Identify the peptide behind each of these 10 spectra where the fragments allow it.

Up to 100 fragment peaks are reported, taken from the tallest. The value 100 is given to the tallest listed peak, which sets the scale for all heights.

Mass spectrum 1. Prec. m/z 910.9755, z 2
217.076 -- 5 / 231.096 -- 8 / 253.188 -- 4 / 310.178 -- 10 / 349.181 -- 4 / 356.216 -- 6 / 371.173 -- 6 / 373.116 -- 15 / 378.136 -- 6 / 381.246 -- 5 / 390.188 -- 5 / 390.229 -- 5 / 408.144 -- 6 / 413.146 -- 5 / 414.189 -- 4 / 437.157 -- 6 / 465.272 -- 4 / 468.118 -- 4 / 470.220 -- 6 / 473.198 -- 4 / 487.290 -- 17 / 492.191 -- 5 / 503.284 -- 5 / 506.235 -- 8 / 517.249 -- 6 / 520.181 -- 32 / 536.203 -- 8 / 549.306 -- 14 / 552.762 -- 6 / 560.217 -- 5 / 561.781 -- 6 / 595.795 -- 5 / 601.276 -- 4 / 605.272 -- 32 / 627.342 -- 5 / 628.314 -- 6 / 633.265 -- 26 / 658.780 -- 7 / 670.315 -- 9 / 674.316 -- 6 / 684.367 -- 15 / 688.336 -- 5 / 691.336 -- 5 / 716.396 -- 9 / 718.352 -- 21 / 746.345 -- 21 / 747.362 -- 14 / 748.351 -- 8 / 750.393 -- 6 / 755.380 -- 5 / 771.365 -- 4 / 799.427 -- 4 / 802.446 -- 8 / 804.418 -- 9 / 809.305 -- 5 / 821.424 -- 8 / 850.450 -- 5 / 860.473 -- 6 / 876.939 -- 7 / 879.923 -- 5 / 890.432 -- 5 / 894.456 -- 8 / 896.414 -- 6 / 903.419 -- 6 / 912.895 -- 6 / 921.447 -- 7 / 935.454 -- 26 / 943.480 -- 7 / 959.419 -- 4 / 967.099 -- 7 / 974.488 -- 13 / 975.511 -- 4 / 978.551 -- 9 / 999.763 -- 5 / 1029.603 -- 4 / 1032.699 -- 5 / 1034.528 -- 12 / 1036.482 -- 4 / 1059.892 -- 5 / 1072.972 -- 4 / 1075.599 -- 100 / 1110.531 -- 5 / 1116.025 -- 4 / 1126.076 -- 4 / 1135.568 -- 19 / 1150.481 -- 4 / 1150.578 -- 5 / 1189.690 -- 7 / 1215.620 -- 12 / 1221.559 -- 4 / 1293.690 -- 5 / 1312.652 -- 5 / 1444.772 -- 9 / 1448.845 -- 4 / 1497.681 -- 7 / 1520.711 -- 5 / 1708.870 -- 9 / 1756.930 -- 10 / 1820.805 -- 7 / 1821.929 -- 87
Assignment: PC[+57.0215]DFLIPVQTQHPIR
Confidence: 35%
Not ruled out: other, probability 65%
Precursor neutral mass: 1819.936 Da
Interpreted peaks:
1075.60 y9
520.18 b4
605.27 a5
633.27 b5
718.35 a6
746.35 b6
373.12 b3
978.55 y8
716.40 y12-17^2+
492.19 a4
1448.85 y12

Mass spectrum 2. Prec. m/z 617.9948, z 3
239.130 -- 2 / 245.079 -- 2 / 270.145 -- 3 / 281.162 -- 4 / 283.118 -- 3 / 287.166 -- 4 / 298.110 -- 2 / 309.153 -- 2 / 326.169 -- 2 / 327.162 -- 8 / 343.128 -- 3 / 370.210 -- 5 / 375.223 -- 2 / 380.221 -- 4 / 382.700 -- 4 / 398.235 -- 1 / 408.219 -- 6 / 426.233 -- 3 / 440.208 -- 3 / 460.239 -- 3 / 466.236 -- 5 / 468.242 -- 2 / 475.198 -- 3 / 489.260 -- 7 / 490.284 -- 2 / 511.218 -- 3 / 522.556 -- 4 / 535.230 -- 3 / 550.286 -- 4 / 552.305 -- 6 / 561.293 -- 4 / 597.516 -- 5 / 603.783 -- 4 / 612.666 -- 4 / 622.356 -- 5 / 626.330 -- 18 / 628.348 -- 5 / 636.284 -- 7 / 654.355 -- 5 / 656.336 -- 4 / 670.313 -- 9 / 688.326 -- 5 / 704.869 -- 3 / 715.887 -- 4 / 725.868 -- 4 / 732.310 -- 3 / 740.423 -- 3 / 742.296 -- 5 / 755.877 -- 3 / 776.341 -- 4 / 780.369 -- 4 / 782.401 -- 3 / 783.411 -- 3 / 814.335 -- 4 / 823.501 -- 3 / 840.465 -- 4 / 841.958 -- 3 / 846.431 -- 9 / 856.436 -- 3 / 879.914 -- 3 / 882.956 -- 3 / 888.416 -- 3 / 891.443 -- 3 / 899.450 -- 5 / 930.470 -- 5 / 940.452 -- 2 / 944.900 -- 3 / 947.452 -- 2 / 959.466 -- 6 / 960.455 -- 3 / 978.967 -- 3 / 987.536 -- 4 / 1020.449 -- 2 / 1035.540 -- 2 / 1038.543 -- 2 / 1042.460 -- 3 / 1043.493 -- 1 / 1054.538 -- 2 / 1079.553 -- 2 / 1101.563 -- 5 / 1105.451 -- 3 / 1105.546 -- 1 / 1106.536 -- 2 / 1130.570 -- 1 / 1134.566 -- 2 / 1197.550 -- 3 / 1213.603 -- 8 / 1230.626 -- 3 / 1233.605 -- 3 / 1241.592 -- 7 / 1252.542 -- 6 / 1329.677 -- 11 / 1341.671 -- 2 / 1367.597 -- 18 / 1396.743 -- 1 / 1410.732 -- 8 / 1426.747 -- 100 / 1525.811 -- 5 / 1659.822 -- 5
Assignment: VAS[-18.0106]SVPVENFTIHGGLSR
Confidence: 45%
Not ruled out: VASS[-18.0106]VPVENFTIHGGLSR, probability 45%
Precursor neutral mass: 1850.963 Da
Interpreted peaks, assuming the first:
1426.75 y13
626.33 y6
1329.68 y12
327.16 b4
1213.60 y11-17
408.22 b5-18
1101.56 y10
1659.82 b17-18
622.36 b7
1525.81 y14
370.21 y7^2+
688.33 internal PVENFT
840.47 y8
656.34 y12-18^2+
561.29 y16^3+
987.54 y9
426.23 b5
704.87 y13-18^2+
1230.63 y11
326.17 internal PVE
309.15 b4-18
398.24 a5

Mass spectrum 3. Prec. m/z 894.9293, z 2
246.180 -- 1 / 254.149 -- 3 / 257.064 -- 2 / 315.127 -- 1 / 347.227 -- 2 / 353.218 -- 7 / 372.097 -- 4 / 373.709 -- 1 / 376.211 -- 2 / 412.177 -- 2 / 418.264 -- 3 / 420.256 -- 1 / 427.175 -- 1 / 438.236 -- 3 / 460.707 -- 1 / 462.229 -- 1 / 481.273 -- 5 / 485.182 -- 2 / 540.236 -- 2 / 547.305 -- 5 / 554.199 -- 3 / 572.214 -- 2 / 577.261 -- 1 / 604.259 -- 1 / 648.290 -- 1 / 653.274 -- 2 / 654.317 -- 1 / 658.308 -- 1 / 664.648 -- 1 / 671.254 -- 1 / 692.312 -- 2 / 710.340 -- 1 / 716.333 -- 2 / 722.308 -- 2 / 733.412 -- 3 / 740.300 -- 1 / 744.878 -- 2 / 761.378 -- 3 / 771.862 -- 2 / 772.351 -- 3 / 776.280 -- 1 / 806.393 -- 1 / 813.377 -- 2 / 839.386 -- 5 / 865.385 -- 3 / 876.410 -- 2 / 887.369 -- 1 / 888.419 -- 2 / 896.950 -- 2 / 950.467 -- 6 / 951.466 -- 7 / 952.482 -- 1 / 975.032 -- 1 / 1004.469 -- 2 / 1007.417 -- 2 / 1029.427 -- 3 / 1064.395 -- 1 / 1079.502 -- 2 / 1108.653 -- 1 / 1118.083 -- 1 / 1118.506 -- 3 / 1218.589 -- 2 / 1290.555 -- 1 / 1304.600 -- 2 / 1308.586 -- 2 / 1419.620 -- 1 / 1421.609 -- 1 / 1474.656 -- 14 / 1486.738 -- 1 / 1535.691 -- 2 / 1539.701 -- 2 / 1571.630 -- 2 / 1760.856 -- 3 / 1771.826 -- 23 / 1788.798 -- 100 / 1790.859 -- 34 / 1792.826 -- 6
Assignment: [+26.0157]-VQVQDNEGC[+57.0215]SVEATVK
Confidence: 90%
Precursor mass error: +4.5 ppm | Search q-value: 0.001 | Precursor neutral mass: 1787.844 Da
Interpreted peaks:
353.22 b3
951.47 y9 iso1
950.47 y9
547.31 y5
839.39 b7
481.27 b4
418.26 y4
733.41 y7
254.15 b2
347.23 y3
1535.69 y14
1079.50 y10
1308.59 y12
876.41 y8-17
710.34 b6
246.18 y2
1290.56 y12-18
1419.62 y13-17

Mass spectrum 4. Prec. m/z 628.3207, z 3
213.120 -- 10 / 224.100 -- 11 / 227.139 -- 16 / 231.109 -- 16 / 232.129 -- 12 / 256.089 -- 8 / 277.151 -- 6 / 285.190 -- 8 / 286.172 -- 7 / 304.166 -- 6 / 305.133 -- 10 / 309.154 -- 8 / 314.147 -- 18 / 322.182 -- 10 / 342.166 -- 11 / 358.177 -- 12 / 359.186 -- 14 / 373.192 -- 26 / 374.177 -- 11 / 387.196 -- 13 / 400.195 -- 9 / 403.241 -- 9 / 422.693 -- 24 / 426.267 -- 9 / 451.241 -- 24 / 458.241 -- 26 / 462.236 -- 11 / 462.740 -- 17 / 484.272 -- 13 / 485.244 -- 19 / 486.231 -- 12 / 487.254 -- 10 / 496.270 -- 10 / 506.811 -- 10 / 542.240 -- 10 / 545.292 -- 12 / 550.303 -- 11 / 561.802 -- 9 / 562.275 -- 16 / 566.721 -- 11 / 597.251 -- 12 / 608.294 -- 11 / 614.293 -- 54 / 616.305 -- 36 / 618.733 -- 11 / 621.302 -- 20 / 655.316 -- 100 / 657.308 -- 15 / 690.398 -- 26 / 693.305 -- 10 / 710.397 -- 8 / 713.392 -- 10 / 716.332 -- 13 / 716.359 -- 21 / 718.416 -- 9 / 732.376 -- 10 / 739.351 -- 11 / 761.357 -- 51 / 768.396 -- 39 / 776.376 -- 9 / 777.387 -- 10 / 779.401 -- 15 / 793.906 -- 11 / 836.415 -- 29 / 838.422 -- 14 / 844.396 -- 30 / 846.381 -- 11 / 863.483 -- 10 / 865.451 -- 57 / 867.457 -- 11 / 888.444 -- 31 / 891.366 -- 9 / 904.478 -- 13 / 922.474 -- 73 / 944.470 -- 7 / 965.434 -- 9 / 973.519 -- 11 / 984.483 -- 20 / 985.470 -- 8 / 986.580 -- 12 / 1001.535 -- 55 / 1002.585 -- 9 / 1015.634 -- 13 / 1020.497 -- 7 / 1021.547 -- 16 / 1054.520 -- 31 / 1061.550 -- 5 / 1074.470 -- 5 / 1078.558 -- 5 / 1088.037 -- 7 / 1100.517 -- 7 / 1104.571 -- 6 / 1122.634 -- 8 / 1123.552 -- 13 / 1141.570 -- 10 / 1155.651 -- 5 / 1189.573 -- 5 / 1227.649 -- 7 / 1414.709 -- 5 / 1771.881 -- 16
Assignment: PGSPFQFTVGPLGEGGAHK
Confidence: 99%
Precursor mass error: +1.6 ppm | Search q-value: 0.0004 | Precursor neutral mass: 1881.940 Da
Interpreted peaks:
655.32 y7
922.47 y10
865.45 y9
614.29 b6
761.36 b7
768.40 y8
844.40 b8-18
458.24 a5
621.30 internal PFQFT
1021.55 y11
904.48 y10-18
486.23 b5
224.10 b3-18
561.80 y12^2+
944.47 b9-17
1104.57 y12-18
1414.71 b14

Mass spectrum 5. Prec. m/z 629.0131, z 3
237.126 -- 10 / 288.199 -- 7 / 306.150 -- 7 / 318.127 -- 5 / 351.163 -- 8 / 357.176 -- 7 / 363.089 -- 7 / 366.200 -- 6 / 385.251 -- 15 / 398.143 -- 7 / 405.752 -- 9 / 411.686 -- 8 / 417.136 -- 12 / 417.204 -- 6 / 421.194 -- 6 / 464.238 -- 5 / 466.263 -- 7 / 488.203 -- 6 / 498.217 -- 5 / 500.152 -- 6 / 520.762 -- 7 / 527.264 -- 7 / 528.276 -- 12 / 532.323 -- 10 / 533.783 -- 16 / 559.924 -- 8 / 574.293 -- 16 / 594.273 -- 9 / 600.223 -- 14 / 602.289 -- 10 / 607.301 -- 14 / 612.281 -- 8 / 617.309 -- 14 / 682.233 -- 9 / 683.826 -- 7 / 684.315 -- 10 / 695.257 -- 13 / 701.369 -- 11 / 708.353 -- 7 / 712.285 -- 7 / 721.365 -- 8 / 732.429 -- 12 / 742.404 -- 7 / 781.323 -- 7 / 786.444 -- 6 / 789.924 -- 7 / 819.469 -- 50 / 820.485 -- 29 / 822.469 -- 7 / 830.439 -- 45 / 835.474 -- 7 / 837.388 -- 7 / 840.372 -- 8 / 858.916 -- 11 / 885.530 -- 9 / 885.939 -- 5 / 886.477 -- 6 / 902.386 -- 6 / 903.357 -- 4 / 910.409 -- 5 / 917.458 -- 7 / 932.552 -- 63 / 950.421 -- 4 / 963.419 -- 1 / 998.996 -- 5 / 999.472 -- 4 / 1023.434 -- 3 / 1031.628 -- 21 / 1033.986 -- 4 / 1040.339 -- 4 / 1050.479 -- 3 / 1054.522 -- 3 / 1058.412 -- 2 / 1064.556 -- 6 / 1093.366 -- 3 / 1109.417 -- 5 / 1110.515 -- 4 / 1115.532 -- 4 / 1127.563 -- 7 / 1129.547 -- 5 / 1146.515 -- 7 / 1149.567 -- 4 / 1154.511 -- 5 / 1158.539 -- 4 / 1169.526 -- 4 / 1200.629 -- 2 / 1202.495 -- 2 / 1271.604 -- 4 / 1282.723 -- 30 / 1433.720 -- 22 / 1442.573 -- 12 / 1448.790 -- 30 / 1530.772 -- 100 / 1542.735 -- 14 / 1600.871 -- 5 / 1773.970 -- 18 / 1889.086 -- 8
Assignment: IIKPC[+47.9847]NHVLSLSFPIR
Confidence: 90%
Precursor mass error: -6.2 ppm | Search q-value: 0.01 | Precursor neutral mass: 1884.017 Da
Interpreted peaks:
1530.77 y13
932.55 y8
819.47 y7
1282.72 y11
1433.72 y12
1031.63 y9
533.78 b9^2+
385.25 y3
732.43 y6
532.32 y4
837.39 b7-17
288.20 y2
708.35 y12-18^2+
886.48 y15^2+
500.15 internal PC[+47.9847]NH

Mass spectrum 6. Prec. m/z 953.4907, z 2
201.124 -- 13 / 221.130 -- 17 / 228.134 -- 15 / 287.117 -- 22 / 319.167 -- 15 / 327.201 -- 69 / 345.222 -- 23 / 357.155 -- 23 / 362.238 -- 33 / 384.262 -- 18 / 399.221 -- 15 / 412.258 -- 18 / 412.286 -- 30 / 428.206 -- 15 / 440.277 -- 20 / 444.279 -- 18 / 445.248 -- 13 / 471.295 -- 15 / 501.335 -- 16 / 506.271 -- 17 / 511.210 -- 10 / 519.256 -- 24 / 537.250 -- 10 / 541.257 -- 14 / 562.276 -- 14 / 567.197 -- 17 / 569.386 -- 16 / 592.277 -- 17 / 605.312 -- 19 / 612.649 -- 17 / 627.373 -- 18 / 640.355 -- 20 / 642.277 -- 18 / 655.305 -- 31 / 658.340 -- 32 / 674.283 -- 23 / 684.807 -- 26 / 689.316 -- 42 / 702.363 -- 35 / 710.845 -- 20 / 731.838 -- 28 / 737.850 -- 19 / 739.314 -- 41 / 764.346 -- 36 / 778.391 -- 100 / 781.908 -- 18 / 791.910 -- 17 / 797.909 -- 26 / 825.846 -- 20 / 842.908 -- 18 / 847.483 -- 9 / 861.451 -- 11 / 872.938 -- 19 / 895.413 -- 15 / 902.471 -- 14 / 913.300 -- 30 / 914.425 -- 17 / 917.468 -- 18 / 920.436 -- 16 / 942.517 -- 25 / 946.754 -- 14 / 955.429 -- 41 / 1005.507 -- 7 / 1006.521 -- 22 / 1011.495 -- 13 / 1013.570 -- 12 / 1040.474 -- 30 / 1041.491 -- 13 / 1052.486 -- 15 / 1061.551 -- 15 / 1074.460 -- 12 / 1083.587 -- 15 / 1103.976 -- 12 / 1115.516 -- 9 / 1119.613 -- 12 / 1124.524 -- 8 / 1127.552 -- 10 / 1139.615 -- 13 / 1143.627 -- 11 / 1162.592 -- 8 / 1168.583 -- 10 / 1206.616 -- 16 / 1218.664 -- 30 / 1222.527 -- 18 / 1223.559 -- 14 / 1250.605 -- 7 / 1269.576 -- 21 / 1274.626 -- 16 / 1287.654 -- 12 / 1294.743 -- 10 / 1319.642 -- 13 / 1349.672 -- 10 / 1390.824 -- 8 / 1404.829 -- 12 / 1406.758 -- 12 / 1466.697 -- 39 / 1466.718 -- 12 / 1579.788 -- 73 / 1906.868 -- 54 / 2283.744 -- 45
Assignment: VLNLPTDLFN[+0.9840]SVM[+15.9949]NVGR
Confidence: 55%
Not ruled out: other, probability 45%
Precursor neutral mass: 1904.967 Da
Interpreted peaks:
778.39 y7
1579.79 y14
327.20 b3
1466.70 y13
1040.47 y9
592.28 y5
445.25 y4
1013.57 b9
1250.61 y11-18

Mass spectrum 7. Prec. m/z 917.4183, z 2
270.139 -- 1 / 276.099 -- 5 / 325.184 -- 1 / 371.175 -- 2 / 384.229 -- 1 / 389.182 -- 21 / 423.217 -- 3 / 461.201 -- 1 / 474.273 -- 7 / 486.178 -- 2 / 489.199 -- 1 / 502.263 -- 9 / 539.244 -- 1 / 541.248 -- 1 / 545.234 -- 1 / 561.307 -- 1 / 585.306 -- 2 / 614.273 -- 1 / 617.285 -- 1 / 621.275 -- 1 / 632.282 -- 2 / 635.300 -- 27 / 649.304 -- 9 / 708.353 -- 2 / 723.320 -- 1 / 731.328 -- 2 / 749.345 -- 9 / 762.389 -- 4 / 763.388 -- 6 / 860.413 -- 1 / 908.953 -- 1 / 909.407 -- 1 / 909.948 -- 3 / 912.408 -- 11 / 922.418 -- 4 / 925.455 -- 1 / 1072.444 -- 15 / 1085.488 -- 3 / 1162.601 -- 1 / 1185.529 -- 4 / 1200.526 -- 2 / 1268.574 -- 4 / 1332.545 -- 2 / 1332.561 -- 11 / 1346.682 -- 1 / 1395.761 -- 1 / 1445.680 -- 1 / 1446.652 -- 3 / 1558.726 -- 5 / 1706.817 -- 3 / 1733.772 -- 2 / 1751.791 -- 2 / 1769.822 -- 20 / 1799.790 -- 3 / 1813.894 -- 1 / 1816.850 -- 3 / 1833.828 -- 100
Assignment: MQLIM[+31.9898]LC[+57.0215]YNPDFEK
Confidence: 35%
Not ruled out: other, probability 65%
Precursor neutral mass: 1832.822 Da
Interpreted peaks:
1833.83 precursor
635.30 y5
1072.44 y8
912.41 y7
649.30 b5
749.35 y6
922.42 b7
762.39 b6
1185.53 y9
423.22 y3
1085.49 b8
731.33 y11^2+
632.28 b5-17
617.29 y5-18
489.20 internal PDFE

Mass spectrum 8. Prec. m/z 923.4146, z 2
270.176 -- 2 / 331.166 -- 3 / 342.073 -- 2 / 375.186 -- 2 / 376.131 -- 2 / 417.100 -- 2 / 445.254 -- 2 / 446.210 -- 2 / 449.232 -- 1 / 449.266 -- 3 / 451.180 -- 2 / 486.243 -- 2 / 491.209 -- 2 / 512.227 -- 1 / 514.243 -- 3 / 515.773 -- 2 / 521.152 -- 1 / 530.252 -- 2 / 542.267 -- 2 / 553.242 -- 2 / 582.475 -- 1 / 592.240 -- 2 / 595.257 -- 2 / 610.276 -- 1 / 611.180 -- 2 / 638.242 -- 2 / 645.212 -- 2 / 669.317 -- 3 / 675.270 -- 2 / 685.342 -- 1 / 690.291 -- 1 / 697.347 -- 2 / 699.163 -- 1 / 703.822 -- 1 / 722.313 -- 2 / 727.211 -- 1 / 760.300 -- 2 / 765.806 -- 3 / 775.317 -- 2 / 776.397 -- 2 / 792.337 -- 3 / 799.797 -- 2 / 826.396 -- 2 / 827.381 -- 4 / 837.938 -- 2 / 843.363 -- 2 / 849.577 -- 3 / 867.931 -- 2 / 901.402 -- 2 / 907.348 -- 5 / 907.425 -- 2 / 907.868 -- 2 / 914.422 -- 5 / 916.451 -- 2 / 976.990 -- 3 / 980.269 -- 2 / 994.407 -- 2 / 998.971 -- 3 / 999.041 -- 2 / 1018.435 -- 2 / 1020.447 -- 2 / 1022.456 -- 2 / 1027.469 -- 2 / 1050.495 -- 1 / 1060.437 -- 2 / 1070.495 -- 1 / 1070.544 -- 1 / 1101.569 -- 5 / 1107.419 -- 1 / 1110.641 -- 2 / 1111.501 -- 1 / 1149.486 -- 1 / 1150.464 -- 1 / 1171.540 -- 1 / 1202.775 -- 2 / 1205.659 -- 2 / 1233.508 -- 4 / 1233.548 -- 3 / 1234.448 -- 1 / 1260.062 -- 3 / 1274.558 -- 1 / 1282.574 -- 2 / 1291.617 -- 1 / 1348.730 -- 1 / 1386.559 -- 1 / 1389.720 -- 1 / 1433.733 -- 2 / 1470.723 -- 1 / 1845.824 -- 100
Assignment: none found
Precursor neutral mass: 1844.815 Da

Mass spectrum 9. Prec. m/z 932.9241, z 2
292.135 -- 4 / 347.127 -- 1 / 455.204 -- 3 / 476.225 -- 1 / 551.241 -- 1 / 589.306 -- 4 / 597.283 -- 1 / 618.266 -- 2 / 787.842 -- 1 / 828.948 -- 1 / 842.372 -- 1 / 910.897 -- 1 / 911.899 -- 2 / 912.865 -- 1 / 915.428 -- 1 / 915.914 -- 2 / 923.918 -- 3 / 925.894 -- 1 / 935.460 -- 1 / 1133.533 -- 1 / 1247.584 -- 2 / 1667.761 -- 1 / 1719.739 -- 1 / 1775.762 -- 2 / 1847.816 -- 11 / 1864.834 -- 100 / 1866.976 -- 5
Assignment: [+26.0157]-HQYYNQEWTLWDR
Confidence: 35%
Not ruled out: other, probability 65%
Precursor neutral mass: 1863.834 Da
Interpreted peaks:
1864.83 precursor
292.14 b2
589.31 y4
455.20 b3
923.92 precursor-18^2+
1247.58 y9
618.27 b4
476.23 y3
1133.53 y8

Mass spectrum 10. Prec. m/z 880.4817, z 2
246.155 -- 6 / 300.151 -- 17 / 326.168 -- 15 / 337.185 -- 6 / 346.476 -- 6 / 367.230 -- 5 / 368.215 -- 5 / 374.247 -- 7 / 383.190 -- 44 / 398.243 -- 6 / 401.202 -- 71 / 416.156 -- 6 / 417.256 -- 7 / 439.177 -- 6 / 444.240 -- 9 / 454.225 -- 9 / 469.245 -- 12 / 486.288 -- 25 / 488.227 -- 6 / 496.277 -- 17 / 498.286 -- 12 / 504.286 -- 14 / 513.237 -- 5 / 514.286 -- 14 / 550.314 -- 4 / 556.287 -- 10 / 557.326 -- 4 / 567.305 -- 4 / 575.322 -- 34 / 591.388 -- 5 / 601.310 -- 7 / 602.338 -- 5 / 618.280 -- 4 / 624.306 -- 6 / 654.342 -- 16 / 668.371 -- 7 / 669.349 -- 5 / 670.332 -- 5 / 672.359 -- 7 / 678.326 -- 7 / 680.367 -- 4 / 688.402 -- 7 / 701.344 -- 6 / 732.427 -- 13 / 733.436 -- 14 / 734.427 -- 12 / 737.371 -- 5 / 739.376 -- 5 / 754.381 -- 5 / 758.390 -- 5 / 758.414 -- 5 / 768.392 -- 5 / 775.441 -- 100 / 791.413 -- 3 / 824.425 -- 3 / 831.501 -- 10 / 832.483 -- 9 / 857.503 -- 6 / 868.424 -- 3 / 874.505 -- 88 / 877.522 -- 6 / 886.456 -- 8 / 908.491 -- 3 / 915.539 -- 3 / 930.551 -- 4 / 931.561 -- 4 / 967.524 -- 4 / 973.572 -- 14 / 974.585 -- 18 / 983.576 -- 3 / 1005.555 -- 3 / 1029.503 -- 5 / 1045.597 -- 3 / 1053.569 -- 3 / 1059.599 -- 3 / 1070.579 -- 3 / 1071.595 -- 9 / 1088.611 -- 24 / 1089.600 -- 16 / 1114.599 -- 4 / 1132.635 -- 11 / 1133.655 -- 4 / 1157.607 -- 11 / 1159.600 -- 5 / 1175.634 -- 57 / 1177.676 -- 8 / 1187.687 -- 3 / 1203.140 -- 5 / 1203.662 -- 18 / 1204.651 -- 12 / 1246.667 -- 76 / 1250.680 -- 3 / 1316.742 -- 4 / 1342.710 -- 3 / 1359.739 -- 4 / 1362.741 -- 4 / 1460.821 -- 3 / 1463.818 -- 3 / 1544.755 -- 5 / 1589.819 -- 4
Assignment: GLETIASDVVSLASK[+43.0058]AR
Confidence: 90%
Precursor mass error: +0.7 ppm | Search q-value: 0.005 | Precursor neutral mass: 1758.949 Da
Interpreted peaks:
775.44 y7
874.51 y8
1246.67 y12
401.20 b4
1175.63 y11
383.19 b4-18
575.32 y5
486.29 a5
1088.61 y10
300.15 b3
496.28 b5-18
654.34 b7-18
504.29 y4
973.57 y9
514.29 b5
1157.61 y11-18
1071.60 y10-17
886.46 b9
672.36 b7
688.40 y6
417.26 y3
246.16 y2
758.41 y7-17
1359.74 y13
967.52 b10-18
1589.82 y15
567.31 b6-18
1070.58 y10-18
1460.82 y14
1342.71 y13-17

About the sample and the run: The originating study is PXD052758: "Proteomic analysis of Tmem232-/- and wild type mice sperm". Source organism: Mus musculus. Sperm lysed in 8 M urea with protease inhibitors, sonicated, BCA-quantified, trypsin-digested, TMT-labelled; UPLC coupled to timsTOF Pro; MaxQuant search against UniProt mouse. The digest was prepared with trypsin. The instrument was timsTOF Pro. These are deconvoluted peaks, so an ion of higher charge, the precursor included, can appear at its 1+ m/z.